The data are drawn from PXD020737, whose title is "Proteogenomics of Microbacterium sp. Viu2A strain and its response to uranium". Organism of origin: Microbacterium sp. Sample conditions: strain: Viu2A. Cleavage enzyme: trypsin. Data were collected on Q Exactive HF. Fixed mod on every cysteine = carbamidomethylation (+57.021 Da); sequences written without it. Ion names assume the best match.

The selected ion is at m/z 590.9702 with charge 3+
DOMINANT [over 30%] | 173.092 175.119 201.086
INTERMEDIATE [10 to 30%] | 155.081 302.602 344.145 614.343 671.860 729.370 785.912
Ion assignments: {"175.119": "y1", "614.343": "y11²⁺", "671.860": "y12²⁺", "729.370": "y13²⁺", "785.912": "y14²⁺", "201.086": "b2", "173.092": "a2", "344.145": "IDD internal"}
First choice: AEIDDLLAAEGRENVR, probability 90%
Calculated monoisotopic mass: 1769.8908 Da
Explained intensity: 87%
Bond coverage: 5 of 15
Neutral mass: 1769.889 Da